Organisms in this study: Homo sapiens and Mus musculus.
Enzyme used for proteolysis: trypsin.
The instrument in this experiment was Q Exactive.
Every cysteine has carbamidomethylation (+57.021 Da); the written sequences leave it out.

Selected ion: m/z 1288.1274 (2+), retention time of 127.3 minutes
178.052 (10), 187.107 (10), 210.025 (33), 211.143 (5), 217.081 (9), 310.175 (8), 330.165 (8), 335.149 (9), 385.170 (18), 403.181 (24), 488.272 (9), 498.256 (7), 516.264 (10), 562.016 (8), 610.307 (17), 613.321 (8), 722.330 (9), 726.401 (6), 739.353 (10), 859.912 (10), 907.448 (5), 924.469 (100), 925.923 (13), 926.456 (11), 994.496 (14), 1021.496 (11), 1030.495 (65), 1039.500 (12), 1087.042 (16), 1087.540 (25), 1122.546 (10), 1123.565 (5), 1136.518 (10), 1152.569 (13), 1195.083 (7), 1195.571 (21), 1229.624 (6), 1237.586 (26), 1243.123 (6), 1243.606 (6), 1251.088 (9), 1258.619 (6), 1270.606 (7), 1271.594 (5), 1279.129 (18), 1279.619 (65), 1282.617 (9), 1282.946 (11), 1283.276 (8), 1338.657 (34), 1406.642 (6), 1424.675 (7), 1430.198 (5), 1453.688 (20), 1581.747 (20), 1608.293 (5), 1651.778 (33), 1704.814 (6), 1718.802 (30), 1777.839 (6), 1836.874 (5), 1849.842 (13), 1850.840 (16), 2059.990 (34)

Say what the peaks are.
b2+ 187.107 | internal LP 211.143 | internal SE 217.081 | internal SEL 330.165 | y2+ 335.149 | b4-H2O+ 385.170 | b4+ 403.181 | a5+ 488.272 | b5-H2O+ 498.256 | b5+ 516.264 | y4+ 610.307 | b6+ 613.321 | y5-NH3+ 722.330 | b7+ 726.401 | y5+ 739.353 | y13++ 859.912 | y7-NH3+ 907.448 | y7+ 924.469 | b9+ 994.496 | y8-H2O+ 1021.496 | y16++ 1030.495 | y8+ 1039.500 | y17++ 1087.042 | y17++ isotope 1087.540 | b10+ 1122.546 | y9+ 1152.569 | y19++ 1195.083 | b11+ 1237.586 | precursor-H2O++ 1279.129 | precursor-NH3++ 1279.619 | y10+ 1338.657 | b12-NH3+ 1406.642 | y11+ 1453.688 | y12+ 1581.747 | b14+ 1651.778 | y13+ 1718.802 | b16+ 1836.874 | y14+ 1849.842 | y14+ isotope 1850.840 | y16+ 2059.990

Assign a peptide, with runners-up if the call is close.
SVSELPIMHQDWLN(+0.98)GKEFKCR (almost certain, 99%)

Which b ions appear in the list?
b2, b4, b5, b6, b7, b9, b10, b11, b14 and b16.

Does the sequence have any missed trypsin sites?
The number of missed sites is 2: after K16 and K19.